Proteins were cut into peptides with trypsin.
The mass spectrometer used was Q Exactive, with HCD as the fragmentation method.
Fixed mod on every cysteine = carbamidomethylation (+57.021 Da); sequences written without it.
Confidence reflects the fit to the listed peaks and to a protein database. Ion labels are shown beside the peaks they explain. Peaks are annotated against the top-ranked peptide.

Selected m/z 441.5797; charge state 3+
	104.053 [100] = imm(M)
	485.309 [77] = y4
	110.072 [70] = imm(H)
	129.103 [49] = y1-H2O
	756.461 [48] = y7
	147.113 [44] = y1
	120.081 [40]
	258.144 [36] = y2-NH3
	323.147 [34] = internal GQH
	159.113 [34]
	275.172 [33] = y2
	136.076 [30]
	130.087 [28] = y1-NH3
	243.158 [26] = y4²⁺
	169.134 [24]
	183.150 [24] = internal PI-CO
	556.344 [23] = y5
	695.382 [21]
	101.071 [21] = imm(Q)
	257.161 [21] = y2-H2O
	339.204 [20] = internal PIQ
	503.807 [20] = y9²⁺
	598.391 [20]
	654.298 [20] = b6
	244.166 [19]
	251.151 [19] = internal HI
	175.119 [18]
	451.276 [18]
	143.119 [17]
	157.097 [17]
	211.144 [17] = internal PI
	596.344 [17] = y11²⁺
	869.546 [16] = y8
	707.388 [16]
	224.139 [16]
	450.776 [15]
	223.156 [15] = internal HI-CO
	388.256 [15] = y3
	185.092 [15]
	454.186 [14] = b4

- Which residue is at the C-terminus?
  K, lysine.

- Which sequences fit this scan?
  MGQHISLAPIQK 0.99

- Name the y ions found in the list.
  y1, y2, y3, y4, y5, y7, y8, y9 and y11.

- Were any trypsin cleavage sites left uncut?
  No site was missed.

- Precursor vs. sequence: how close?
  Against the calculated m/z of 441.5798, the error is -0.3 ppm.

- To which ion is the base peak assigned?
  That's imm(M) at m/z 104.053, in other words the immonium ion of methionine.